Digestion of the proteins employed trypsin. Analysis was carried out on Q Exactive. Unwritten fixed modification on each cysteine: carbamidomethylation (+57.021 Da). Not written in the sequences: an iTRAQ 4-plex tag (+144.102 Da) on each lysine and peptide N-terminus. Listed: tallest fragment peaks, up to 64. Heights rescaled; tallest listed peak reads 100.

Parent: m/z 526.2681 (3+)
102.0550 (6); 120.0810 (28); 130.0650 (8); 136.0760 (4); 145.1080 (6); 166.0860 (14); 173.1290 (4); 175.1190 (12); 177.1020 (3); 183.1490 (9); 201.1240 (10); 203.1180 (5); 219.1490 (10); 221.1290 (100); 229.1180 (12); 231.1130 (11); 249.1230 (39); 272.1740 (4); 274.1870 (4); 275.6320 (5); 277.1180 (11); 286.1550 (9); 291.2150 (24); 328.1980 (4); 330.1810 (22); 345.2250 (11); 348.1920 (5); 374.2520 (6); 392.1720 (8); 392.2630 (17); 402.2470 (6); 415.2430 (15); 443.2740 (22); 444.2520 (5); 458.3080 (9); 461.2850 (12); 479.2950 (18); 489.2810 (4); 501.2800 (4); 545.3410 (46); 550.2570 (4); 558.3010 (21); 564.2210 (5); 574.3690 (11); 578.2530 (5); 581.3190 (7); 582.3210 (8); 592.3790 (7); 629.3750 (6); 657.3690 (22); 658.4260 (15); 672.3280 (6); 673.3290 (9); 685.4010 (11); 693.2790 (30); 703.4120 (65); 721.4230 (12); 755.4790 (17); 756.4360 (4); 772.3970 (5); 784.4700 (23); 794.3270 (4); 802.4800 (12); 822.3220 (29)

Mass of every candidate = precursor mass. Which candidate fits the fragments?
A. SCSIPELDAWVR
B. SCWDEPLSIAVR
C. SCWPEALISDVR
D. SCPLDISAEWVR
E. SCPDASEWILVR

The answer is B.

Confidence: 99%
What each peak is: [(102.0550, "imm. E"), (145.1080, "whole tag"), (175.1190, "y1"), (274.1870, "y2"), (328.1980, "y3-NH3"), (345.2250, "y3"), (392.1720, "b2"), (458.3080, "y4"), (545.3410, "y5"), (550.2570, "a3"), (578.2530, "b3"), (658.4260, "y6"), (673.3290, "y11++"), (693.2790, "b4"), (755.4790, "y7"), (794.3270, "a5"), (822.3220, "b5")]